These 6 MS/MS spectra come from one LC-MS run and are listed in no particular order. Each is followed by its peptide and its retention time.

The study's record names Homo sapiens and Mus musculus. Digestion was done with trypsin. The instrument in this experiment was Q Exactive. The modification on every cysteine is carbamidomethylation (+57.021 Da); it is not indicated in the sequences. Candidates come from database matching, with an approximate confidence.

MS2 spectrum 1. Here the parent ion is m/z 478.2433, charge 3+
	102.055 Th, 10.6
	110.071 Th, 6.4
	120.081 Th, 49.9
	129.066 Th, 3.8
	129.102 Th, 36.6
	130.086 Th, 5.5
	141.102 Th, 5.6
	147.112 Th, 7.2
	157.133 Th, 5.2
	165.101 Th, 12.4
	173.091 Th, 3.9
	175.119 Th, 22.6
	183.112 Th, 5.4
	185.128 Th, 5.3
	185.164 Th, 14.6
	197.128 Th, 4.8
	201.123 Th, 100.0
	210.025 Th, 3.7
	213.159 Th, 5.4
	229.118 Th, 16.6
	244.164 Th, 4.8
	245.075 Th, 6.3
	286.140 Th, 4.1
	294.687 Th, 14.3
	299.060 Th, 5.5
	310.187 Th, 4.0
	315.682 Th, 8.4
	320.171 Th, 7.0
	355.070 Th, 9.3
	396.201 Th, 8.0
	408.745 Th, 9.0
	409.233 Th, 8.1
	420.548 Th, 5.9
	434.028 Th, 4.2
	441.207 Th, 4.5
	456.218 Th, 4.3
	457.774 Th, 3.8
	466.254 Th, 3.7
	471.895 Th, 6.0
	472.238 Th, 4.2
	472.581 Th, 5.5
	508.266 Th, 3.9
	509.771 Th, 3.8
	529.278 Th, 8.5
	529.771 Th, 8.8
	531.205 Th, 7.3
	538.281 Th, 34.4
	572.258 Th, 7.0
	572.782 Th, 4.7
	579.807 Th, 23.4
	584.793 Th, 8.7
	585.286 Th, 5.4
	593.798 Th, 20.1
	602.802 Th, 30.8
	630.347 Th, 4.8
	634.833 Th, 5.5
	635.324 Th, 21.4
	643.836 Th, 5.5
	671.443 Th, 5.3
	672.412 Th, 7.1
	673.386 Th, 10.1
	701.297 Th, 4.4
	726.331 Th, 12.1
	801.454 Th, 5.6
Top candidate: DLEGSDIDTRRR
Certainty: confident
Also possible: none found
Matched peaks:
	102.055 Th, 10.6 "imm(E)"
	110.071 Th, 6.4 "none"
	120.081 Th, 49.9 "none"
	129.066 Th, 3.8 "none"
	129.102 Th, 36.6 "none"
	130.086 Th, 5.5 "none"
	141.102 Th, 5.6 "none"
	147.112 Th, 7.2 "none"
	157.133 Th, 5.2 "none"
	165.101 Th, 12.4 "none"
	173.091 Th, 3.9 "none"
	175.119 Th, 22.6 "y1"
	183.112 Th, 5.4 "none"
	185.128 Th, 5.3 "none"
	185.164 Th, 14.6 "none"
	197.128 Th, 4.8 "none"
	201.123 Th, 100.0 "a2"
	210.025 Th, 3.7 "none"
	213.159 Th, 5.4 "none"
	229.118 Th, 16.6 "b2"
	244.164 Th, 4.8 "y3^2"
	245.075 Th, 6.3 "none"
	286.140 Th, 4.1 "none"
	294.687 Th, 14.3 "y4^2"
	299.060 Th, 5.5 "none"
	310.187 Th, 4.0 "none"
	315.682 Th, 8.4 "none"
	320.171 Th, 7.0 "none"
	355.070 Th, 9.3 "none"
	396.201 Th, 8.0 "none"
	408.745 Th, 9.0 "y6^2"
	409.233 Th, 8.1 "none"
	420.548 Th, 5.9 "none"
	434.028 Th, 4.2 "none"
	441.207 Th, 4.5 "none"
	456.218 Th, 4.3 "none"
	457.774 Th, 3.8 "none"
	466.254 Th, 3.7 "y7^2"
	471.895 Th, 6.0 "none"
	472.238 Th, 4.2 "p-H2O^3"
	472.581 Th, 5.5 "none"
	508.266 Th, 3.9 "none"
	509.771 Th, 3.8 "y8^2"
	529.278 Th, 8.5 "y9-H2O^2"
	529.771 Th, 8.8 "y9-NH3^2"
	531.205 Th, 7.3 "none"
	538.281 Th, 34.4 "y9^2"
	572.258 Th, 7.0 "none"
	572.782 Th, 4.7 "none"
	579.807 Th, 23.4 "none"
	584.793 Th, 8.7 "none"
	585.286 Th, 5.4 "none"
	593.798 Th, 20.1 "y10-H2O^2"
	602.802 Th, 30.8 "y10^2"
	630.347 Th, 4.8 "none"
	634.833 Th, 5.5 "none"
	635.324 Th, 21.4 "none"
	643.836 Th, 5.5 "none"
	671.443 Th, 5.3 "none"
	672.412 Th, 7.1 "none"
	673.386 Th, 10.1 "none"
	701.297 Th, 4.4 "none"
	726.331 Th, 12.1 "none"
	801.454 Th, 5.6 "none"
Retention time: 47.6 min

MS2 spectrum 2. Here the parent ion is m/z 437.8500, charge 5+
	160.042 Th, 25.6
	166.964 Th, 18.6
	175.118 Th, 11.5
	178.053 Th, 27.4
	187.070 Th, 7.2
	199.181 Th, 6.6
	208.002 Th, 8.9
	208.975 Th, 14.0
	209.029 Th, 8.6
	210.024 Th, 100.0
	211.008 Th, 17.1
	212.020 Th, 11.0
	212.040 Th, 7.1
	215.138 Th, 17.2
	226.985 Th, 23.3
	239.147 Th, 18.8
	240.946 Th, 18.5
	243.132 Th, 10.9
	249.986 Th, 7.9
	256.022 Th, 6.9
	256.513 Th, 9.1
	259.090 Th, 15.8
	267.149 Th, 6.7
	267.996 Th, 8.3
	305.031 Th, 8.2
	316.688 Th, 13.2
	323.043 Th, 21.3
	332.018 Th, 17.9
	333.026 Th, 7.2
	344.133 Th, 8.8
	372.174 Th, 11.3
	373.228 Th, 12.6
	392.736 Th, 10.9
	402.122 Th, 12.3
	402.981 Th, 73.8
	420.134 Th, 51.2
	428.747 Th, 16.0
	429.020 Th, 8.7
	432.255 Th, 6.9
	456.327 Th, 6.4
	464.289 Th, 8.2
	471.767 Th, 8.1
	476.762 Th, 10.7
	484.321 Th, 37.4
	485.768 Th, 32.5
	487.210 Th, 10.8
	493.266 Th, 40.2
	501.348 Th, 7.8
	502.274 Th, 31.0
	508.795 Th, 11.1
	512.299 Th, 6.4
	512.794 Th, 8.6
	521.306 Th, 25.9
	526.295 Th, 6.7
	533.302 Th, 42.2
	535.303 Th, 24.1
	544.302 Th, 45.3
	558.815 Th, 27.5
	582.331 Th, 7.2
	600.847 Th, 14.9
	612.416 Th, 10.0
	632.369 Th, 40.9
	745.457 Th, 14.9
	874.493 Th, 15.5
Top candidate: TRLIKGDGEVLEEIVTKER
Certainty: confident
Also possible: none found
Matched peaks:
	160.042 Th, 25.6 "none"
	166.964 Th, 18.6 "none"
	175.118 Th, 11.5 "y1"
	178.053 Th, 27.4 "none"
	187.070 Th, 7.2 "none"
	199.181 Th, 6.6 "none"
	208.002 Th, 8.9 "none"
	208.975 Th, 14.0 "none"
	209.029 Th, 8.6 "none"
	210.024 Th, 100.0 "none"
	211.008 Th, 17.1 "none"
	212.020 Th, 11.0 "none"
	212.040 Th, 7.1 "none"
	215.138 Th, 17.2 "none"
	226.985 Th, 23.3 "none"
	239.147 Th, 18.8 "none"
	240.946 Th, 18.5 "none"
	243.132 Th, 10.9 "none"
	249.986 Th, 7.9 "none"
	256.022 Th, 6.9 "none"
	256.513 Th, 9.1 "none"
	259.090 Th, 15.8 "none"
	267.149 Th, 6.7 "none"
	267.996 Th, 8.3 "none"
	305.031 Th, 8.2 "none"
	316.688 Th, 13.2 "y5^2"
	323.043 Th, 21.3 "none"
	332.018 Th, 17.9 "none"
	333.026 Th, 7.2 "none"
	344.133 Th, 8.8 "none"
	372.174 Th, 11.3 "internal-LEE"
	373.228 Th, 12.6 "y6^2"
	392.736 Th, 10.9 "b7^2"
	402.122 Th, 12.3 "none"
	402.981 Th, 73.8 "none"
	420.134 Th, 51.2 "none"
	428.747 Th, 16.0 "y7-H2O^2"
	429.020 Th, 8.7 "none"
	432.255 Th, 6.9 "y3"
	456.327 Th, 6.4 "a4"
	464.289 Th, 8.2 "none"
	471.767 Th, 8.1 "none"
	476.762 Th, 10.7 "b9-H2O^2"
	484.321 Th, 37.4 "b4"
	485.768 Th, 32.5 "b9^2"
	487.210 Th, 10.8 "none"
	493.266 Th, 40.2 "y8-H2O^2"
	501.348 Th, 7.8 "none"
	502.274 Th, 31.0 "y8^2"
	508.795 Th, 11.1 "none"
	512.299 Th, 6.4 "none"
	512.794 Th, 8.6 "none"
	521.306 Th, 25.9 "none"
	526.295 Th, 6.7 "b10-H2O^2"
	533.302 Th, 42.2 "y4"
	535.303 Th, 24.1 "b10^2"
	544.302 Th, 45.3 "none"
	558.815 Th, 27.5 "y9^2"
	582.331 Th, 7.2 "none"
	600.847 Th, 14.9 "none"
	612.416 Th, 10.0 "b5"
	632.369 Th, 40.9 "y5"
	745.457 Th, 14.9 "y6"
	874.493 Th, 15.5 "y7"
Retention time: 116.1 min

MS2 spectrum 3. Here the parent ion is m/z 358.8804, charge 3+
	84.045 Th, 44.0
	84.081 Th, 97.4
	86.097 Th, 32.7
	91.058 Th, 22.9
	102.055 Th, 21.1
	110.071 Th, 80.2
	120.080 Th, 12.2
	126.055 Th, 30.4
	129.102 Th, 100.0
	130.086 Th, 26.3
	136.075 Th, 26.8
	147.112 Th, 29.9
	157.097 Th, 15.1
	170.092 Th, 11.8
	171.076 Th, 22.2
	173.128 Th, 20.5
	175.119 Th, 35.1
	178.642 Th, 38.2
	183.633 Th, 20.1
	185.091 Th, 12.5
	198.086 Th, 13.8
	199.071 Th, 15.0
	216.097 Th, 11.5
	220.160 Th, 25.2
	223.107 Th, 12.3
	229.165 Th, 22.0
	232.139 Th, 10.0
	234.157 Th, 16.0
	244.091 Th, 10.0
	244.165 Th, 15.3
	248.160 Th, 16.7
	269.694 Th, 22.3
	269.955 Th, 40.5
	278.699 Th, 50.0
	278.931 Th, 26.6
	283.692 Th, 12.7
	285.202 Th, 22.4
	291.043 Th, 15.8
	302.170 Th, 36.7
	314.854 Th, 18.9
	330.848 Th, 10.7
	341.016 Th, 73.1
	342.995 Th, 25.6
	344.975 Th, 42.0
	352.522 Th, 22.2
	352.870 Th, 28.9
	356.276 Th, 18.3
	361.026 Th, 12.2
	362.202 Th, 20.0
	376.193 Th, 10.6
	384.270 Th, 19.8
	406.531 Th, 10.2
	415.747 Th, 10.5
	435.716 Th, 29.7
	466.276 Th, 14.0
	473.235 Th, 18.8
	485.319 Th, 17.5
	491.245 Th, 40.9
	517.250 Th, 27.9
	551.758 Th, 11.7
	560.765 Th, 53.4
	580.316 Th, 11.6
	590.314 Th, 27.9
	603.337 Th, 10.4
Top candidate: RKVTVENTK
Certainty: confident
Also possible: none found
Matched peaks:
	84.045 Th, 44.0 "imm(E-H2O)"
	84.081 Th, 97.4 "imm(K-NH3)"
	86.097 Th, 32.7 "none"
	91.058 Th, 22.9 "none"
	102.055 Th, 21.1 "imm(E)"
	110.071 Th, 80.2 "none"
	120.080 Th, 12.2 "none"
	126.055 Th, 30.4 "none"
	129.102 Th, 100.0 "y1-H2O"
	130.086 Th, 26.3 "y1-NH3"
	136.075 Th, 26.8 "none"
	147.112 Th, 29.9 "y1"
	157.097 Th, 15.1 "none"
	170.092 Th, 11.8 "none"
	171.076 Th, 22.2 "none"
	173.128 Th, 20.5 "none"
	175.119 Th, 35.1 "none"
	178.642 Th, 38.2 "none"
	183.633 Th, 20.1 "b3-H2O^2"
	185.091 Th, 12.5 "none"
	198.086 Th, 13.8 "none"
	199.071 Th, 15.0 "none"
	216.097 Th, 11.5 "none"
	220.160 Th, 25.2 "none"
	223.107 Th, 12.3 "none"
	229.165 Th, 22.0 "none"
	232.139 Th, 10.0 "none"
	234.157 Th, 16.0 "b4-H2O^2"
	244.091 Th, 10.0 "none"
	244.165 Th, 15.3 "none"
	248.160 Th, 16.7 "y2"
	269.694 Th, 22.3 "none"
	269.955 Th, 40.5 "none"
	278.699 Th, 50.0 "none"
	278.931 Th, 26.6 "none"
	283.692 Th, 12.7 "b5-H2O^2"
	285.202 Th, 22.4 "b2"
	291.043 Th, 15.8 "none"
	302.170 Th, 36.7 "none"
	314.854 Th, 18.9 "none"
	330.848 Th, 10.7 "none"
	341.016 Th, 73.1 "none"
	342.995 Th, 25.6 "none"
	344.975 Th, 42.0 "none"
	352.522 Th, 22.2 "none"
	352.870 Th, 28.9 "none"
	356.276 Th, 18.3 "a3"
	361.026 Th, 12.2 "none"
	362.202 Th, 20.0 "y3"
	376.193 Th, 10.6 "none"
	384.270 Th, 19.8 "b3"
	406.531 Th, 10.2 "none"
	415.747 Th, 10.5 "none"
	435.716 Th, 29.7 "none"
	466.276 Th, 14.0 "none"
	473.235 Th, 18.8 "y4-H2O"
	485.319 Th, 17.5 "b4"
	491.245 Th, 40.9 "y4"
	517.250 Th, 27.9 "none"
	551.758 Th, 11.7 "none"
	560.765 Th, 53.4 "none"
	580.316 Th, 11.6 "none"
	590.314 Th, 27.9 "y5"
	603.337 Th, 10.4 "none"
Retention time: 18.5 min

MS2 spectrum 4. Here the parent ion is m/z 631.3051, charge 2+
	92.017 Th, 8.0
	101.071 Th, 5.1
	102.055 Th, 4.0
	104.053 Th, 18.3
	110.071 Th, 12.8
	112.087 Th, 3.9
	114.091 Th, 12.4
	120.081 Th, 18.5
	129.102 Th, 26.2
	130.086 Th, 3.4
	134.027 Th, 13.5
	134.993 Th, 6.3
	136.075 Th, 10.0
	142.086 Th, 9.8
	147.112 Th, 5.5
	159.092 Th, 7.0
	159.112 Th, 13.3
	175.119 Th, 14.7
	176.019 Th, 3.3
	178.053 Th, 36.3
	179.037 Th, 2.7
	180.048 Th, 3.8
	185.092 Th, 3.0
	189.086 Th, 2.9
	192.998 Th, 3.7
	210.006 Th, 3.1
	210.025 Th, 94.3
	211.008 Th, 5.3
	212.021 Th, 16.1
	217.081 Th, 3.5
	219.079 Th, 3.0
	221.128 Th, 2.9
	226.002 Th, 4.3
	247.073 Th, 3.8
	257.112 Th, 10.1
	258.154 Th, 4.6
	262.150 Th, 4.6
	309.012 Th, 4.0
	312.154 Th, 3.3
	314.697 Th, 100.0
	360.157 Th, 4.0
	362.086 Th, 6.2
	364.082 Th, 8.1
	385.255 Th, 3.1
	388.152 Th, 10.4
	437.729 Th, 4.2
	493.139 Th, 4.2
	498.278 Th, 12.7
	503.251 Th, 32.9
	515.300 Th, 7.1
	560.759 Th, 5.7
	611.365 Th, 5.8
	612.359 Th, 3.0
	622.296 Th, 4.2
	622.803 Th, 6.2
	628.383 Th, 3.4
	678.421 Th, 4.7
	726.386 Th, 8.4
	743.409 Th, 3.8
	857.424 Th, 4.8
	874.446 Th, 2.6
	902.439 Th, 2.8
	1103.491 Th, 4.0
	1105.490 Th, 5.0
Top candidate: [Acetyl]-VDMMDLPRSR
Certainty: confident
Also possible: none found
Matched peaks:
	92.017 Th, 8.0 "none"
	101.071 Th, 5.1 "none"
	102.055 Th, 4.0 "none"
	104.053 Th, 18.3 "imm(M)"
	110.071 Th, 12.8 "none"
	112.087 Th, 3.9 "imm(R-NH3)"
	114.091 Th, 12.4 "a1"
	120.081 Th, 18.5 "none"
	129.102 Th, 26.2 "none"
	130.086 Th, 3.4 "none"
	134.027 Th, 13.5 "none"
	134.993 Th, 6.3 "none"
	136.075 Th, 10.0 "none"
	142.086 Th, 9.8 "b1"
	147.112 Th, 5.5 "none"
	159.092 Th, 7.0 "none"
	159.112 Th, 13.3 "none"
	175.119 Th, 14.7 "y1"
	176.019 Th, 3.3 "none"
	178.053 Th, 36.3 "none"
	179.037 Th, 2.7 "none"
	180.048 Th, 3.8 "none"
	185.092 Th, 3.0 "none"
	189.086 Th, 2.9 "none"
	192.998 Th, 3.7 "none"
	210.006 Th, 3.1 "none"
	210.025 Th, 94.3 "none"
	211.008 Th, 5.3 "none"
	212.021 Th, 16.1 "none"
	217.081 Th, 3.5 "none"
	219.079 Th, 3.0 "internal-DM-CO"
	221.128 Th, 2.9 "none"
	226.002 Th, 4.3 "none"
	247.073 Th, 3.8 "internal-DM"
	257.112 Th, 10.1 "b2"
	258.154 Th, 4.6 "none"
	262.150 Th, 4.6 "y2"
	309.012 Th, 4.0 "none"
	312.154 Th, 3.3 "none"
	314.697 Th, 100.0 "y5^2"
	360.157 Th, 4.0 "a3"
	362.086 Th, 6.2 "none"
	364.082 Th, 8.1 "none"
	385.255 Th, 3.1 "none"
	388.152 Th, 10.4 "b3"
	437.729 Th, 4.2 "y7^2"
	493.139 Th, 4.2 "internal-DMMD"
	498.278 Th, 12.7 "y4-NH3"
	503.251 Th, 32.9 "y8^2"
	515.300 Th, 7.1 "y4"
	560.759 Th, 5.7 "y9^2"
	611.365 Th, 5.8 "y5-NH3"
	612.359 Th, 3.0 "none"
	622.296 Th, 4.2 "p-H2O^2"
	622.803 Th, 6.2 "p-H2O^2 isotope"
	628.383 Th, 3.4 "y5"
	678.421 Th, 4.7 "none"
	726.386 Th, 8.4 "y6-NH3"
	743.409 Th, 3.8 "y6"
	857.424 Th, 4.8 "y7-NH3"
	874.446 Th, 2.6 "y7"
	902.439 Th, 2.8 "none"
	1103.491 Th, 4.0 "y9-NH3"
	1105.490 Th, 5.0 "none"
Retention time: 111.1 min

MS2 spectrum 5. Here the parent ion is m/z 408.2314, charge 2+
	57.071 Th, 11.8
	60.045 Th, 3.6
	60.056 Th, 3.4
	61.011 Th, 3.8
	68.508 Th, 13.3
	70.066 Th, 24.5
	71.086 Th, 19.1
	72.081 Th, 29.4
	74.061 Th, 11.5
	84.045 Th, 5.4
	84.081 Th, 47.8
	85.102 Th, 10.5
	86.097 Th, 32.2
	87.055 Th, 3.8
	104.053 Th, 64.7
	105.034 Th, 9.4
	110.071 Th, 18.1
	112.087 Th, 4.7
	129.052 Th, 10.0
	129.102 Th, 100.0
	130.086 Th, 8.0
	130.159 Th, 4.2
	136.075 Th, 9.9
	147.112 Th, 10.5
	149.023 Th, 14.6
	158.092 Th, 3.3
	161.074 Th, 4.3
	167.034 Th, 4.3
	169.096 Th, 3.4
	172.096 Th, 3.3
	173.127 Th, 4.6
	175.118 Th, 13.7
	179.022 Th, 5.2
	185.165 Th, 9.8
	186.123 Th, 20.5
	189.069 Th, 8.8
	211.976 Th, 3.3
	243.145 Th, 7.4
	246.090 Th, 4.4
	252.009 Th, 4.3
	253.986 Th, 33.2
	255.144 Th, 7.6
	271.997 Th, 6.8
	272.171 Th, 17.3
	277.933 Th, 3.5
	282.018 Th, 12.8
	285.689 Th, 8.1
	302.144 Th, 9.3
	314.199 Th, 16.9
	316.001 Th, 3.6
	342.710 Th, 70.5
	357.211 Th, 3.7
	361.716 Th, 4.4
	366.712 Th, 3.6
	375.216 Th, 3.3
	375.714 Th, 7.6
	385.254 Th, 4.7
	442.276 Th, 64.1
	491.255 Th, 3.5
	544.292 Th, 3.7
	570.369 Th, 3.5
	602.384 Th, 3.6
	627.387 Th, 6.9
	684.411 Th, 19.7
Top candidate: MGGKGIPR
Certainty: confident
Also possible: none found
Matched peaks:
	57.071 Th, 11.8 "none"
	60.045 Th, 3.6 "none"
	60.056 Th, 3.4 "none"
	61.011 Th, 3.8 "none"
	68.508 Th, 13.3 "none"
	70.066 Th, 24.5 "imm(P)"
	71.086 Th, 19.1 "none"
	72.081 Th, 29.4 "none"
	74.061 Th, 11.5 "none"
	84.045 Th, 5.4 "none"
	84.081 Th, 47.8 "imm(K-NH3)"
	85.102 Th, 10.5 "none"
	86.097 Th, 32.2 "imm(L/I)"
	87.055 Th, 3.8 "none"
	104.053 Th, 64.7 "imm(M)"
	105.034 Th, 9.4 "none"
	110.071 Th, 18.1 "none"
	112.087 Th, 4.7 "imm(R-NH3)"
	129.052 Th, 10.0 "none"
	129.102 Th, 100.0 "none"
	130.086 Th, 8.0 "none"
	130.159 Th, 4.2 "none"
	136.075 Th, 9.9 "none"
	147.112 Th, 10.5 "none"
	149.023 Th, 14.6 "none"
	158.092 Th, 3.3 "y1-NH3"
	161.074 Th, 4.3 "a2"
	167.034 Th, 4.3 "none"
	169.096 Th, 3.4 "none"
	172.096 Th, 3.3 "none"
	173.127 Th, 4.6 "none"
	175.118 Th, 13.7 "y1"
	179.022 Th, 5.2 "none"
	185.165 Th, 9.8 "none"
	186.123 Th, 20.5 "internal-GK"
	189.069 Th, 8.8 "b2"
	211.976 Th, 3.3 "none"
	243.145 Th, 7.4 "internal-GGK"
	246.090 Th, 4.4 "b3"
	252.009 Th, 4.3 "none"
	253.986 Th, 33.2 "none"
	255.144 Th, 7.6 "y2-NH3"
	271.997 Th, 6.8 "none"
	272.171 Th, 17.3 "y2"
	277.933 Th, 3.5 "none"
	282.018 Th, 12.8 "none"
	285.689 Th, 8.1 "y5^2"
	302.144 Th, 9.3 "none"
	314.199 Th, 16.9 "y6^2"
	316.001 Th, 3.6 "none"
	342.710 Th, 70.5 "y7^2"
	357.211 Th, 3.7 "none"
	361.716 Th, 4.4 "none"
	366.712 Th, 3.6 "none"
	375.216 Th, 3.3 "none"
	375.714 Th, 7.6 "none"
	385.254 Th, 4.7 "y3"
	442.276 Th, 64.1 "y4"
	491.255 Th, 3.5 "none"
	544.292 Th, 3.7 "b6"
	570.369 Th, 3.5 "y5"
	602.384 Th, 3.6 "none"
	627.387 Th, 6.9 "y6"
	684.411 Th, 19.7 "y7"
Retention time: 31.8 min

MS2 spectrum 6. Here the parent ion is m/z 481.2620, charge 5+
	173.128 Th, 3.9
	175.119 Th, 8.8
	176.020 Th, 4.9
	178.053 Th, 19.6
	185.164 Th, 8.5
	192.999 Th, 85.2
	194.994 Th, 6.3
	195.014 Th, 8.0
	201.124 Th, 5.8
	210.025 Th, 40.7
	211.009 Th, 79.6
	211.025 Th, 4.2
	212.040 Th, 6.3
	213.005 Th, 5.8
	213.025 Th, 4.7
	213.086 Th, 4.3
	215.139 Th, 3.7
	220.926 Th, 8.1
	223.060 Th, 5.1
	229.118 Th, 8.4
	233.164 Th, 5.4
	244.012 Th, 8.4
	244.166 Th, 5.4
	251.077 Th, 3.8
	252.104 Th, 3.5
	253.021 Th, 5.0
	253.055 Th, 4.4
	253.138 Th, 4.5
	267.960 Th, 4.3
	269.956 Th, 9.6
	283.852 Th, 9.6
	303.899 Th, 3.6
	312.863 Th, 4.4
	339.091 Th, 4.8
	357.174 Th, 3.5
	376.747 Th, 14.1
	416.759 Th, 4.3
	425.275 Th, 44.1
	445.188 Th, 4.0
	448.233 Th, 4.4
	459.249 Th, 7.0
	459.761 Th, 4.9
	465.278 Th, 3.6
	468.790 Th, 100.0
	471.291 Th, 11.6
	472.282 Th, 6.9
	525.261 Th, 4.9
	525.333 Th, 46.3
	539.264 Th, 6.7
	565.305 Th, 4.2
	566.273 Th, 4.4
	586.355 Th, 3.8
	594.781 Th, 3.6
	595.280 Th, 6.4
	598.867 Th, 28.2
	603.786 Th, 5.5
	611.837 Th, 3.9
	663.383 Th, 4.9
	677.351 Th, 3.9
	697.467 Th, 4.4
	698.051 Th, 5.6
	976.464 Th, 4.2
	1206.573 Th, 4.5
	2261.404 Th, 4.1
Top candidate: IDQSKFQETEFLSPPRKVPR
Certainty: confident
Also possible: none found
Matched peaks:
	173.128 Th, 3.9 "none"
	175.119 Th, 8.8 "y1"
	176.020 Th, 4.9 "none"
	178.053 Th, 19.6 "none"
	185.164 Th, 8.5 "none"
	192.999 Th, 85.2 "none"
	194.994 Th, 6.3 "none"
	195.014 Th, 8.0 "none"
	201.124 Th, 5.8 "a2"
	210.025 Th, 40.7 "none"
	211.009 Th, 79.6 "none"
	211.025 Th, 4.2 "none"
	212.040 Th, 6.3 "none"
	213.005 Th, 5.8 "none"
	213.025 Th, 4.7 "none"
	213.086 Th, 4.3 "none"
	215.139 Th, 3.7 "none"
	220.926 Th, 8.1 "none"
	223.060 Th, 5.1 "none"
	229.118 Th, 8.4 "b2"
	233.164 Th, 5.4 "none"
	244.012 Th, 8.4 "none"
	244.166 Th, 5.4 "none"
	251.077 Th, 3.8 "none"
	252.104 Th, 3.5 "none"
	253.021 Th, 5.0 "none"
	253.055 Th, 4.4 "none"
	253.138 Th, 4.5 "none"
	267.960 Th, 4.3 "none"
	269.956 Th, 9.6 "none"
	283.852 Th, 9.6 "y7^3"
	303.899 Th, 3.6 "none"
	312.863 Th, 4.4 "y8^3"
	339.091 Th, 4.8 "none"
	357.174 Th, 3.5 "b3"
	376.747 Th, 14.1 "y6^2"
	416.759 Th, 4.3 "y7-NH3^2"
	425.275 Th, 44.1 "y7^2"
	445.188 Th, 4.0 "none"
	448.233 Th, 4.4 "none"
	459.249 Th, 7.0 "none"
	459.761 Th, 4.9 "none"
	465.278 Th, 3.6 "none"
	468.790 Th, 100.0 "y8^2"
	471.291 Th, 11.6 "none"
	472.282 Th, 6.9 "none"
	525.261 Th, 4.9 "none"
	525.333 Th, 46.3 "y9^2"
	539.264 Th, 6.7 "b9^2"
	565.305 Th, 4.2 "none"
	566.273 Th, 4.4 "none"
	586.355 Th, 3.8 "none"
	594.781 Th, 3.6 "b10-H2O^2"
	595.280 Th, 6.4 "none"
	598.867 Th, 28.2 "y10^2"
	603.786 Th, 5.5 "b10^2"
	611.837 Th, 3.9 "none"
	663.383 Th, 4.9 "y11^2"
	677.351 Th, 3.9 "none"
	697.467 Th, 4.4 "none"
	698.051 Th, 5.6 "none"
	976.464 Th, 4.2 "none"
	1206.573 Th, 4.5 "b10"
	2261.404 Th, 4.1 "none"
Retention time: 93.8 min